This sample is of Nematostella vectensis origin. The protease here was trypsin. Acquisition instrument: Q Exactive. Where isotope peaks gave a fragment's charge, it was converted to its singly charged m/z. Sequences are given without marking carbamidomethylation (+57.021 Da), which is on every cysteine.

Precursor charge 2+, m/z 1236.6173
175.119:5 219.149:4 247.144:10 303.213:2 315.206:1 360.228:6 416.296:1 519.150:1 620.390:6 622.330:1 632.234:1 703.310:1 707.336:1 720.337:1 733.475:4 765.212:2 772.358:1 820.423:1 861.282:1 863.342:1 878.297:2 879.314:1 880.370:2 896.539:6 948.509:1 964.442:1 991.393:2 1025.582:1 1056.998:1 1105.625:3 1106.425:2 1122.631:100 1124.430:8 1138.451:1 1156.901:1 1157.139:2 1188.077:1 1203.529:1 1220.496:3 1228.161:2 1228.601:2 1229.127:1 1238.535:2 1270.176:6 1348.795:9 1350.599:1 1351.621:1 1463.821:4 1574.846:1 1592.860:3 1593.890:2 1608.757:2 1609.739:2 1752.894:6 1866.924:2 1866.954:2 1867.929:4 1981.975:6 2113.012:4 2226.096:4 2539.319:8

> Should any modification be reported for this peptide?
None to report.

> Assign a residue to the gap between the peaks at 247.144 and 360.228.
The spacing of 113.084 matches leucine or isoleucine (L/I), whose residue mass is 113.084.

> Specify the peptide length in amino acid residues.
Residues: 21.

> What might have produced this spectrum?
VFIMDNCEDLIPEYLGFIKGV (confidence 99%)

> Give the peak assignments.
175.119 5 ?
219.149 4 a2
247.144 10 b2
303.213 2 ?
315.206 1 ?
360.228 6 b3
416.296 1 ?
519.150 1 int. DNCE
620.390 6 ?
622.330 1 ?
632.234 1 ?
703.310 1 b6-NH3
707.336 1 ?
720.337 1 b6
733.475 4 y7
765.212 2 ?
772.358 1 ?
820.423 1 ?
861.282 1 ?
863.342 1 b7-NH3
878.297 2 ?
879.314 1 ?
880.370 2 b7
896.539 6 y8
948.509 1 ?
964.442 1 ?
991.393 2 b8-H2O
1025.582 1 y9
1056.998 1 y18++
1105.625 3 ?
1106.425 2 b9-H2O
1122.631 100 y10
1124.430 8 b9
1138.451 1 ?
1156.901 1 ?
1157.139 2 ?
1188.077 1 ?
1203.529 1 ?
1220.496 3 b10-NH3
1228.161 2 ?
1228.601 2 ?
1229.127 1 ?
1238.535 2 ?
1270.176 6 ?
1348.795 9 y12
1350.599 1 b11
1351.621 1 ?
1463.821 4 y13
1574.846 1 y14-H2O
1592.860 3 y14
1593.890 2 ?
1608.757 2 ?
1609.739 2 ?
1752.894 6 y15
1866.924 2 y16
1866.954 2 ?
1867.929 4 y16 13C
1981.975 6 y17
2113.012 4 y18
2226.096 4 y19
2539.319 8 ?

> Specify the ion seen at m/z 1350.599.
The peak at m/z 1350.599 comes from b11, that is, the first 11 residues (VFIMDNCEDLI), charge 1+.

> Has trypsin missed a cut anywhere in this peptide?
It contains 1, located after K19.